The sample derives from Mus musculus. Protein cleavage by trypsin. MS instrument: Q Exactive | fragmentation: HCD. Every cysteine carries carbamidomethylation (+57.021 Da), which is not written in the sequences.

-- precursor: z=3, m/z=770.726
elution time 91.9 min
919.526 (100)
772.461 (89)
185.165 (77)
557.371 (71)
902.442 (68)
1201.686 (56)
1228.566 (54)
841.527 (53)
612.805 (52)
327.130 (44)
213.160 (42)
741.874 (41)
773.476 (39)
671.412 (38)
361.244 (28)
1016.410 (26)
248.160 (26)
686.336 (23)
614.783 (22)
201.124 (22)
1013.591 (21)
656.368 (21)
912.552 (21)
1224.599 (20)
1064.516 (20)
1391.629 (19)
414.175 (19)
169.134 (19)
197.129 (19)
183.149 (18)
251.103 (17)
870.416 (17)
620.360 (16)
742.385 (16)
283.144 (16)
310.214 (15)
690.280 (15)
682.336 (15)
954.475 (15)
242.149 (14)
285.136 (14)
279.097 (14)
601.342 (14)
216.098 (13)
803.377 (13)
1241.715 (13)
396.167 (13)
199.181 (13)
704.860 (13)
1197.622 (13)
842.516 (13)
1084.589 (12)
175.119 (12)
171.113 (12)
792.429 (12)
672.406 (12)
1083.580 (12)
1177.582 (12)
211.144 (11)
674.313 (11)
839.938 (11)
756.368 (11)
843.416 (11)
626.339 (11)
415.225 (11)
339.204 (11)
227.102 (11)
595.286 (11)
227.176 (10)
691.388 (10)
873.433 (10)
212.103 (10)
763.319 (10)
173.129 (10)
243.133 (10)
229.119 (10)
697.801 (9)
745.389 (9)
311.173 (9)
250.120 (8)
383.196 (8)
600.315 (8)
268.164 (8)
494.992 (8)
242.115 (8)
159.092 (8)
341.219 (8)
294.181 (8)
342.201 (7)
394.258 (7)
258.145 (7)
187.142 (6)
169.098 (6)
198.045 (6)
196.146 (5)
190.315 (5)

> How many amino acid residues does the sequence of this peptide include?
Its length is 19 residues.

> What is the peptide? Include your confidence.
1. VLEFHFEPNDYFTNPVLTK	99%

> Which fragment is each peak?
919.526	y8
772.461	y7
185.165	a2
557.371	y5
902.442	b7
1228.566	b10
327.130	int(PND)
213.160	b2
671.412	y6
361.244	y3
248.160	y2
614.783	b10 2+
1391.629	b11
414.175	int(EFH)
310.214	int(PVL)
396.167	int(EFH-H2O)
704.860	y12 2+
1197.622	y10
626.339	b5
311.173	int(NPV)
342.201	b3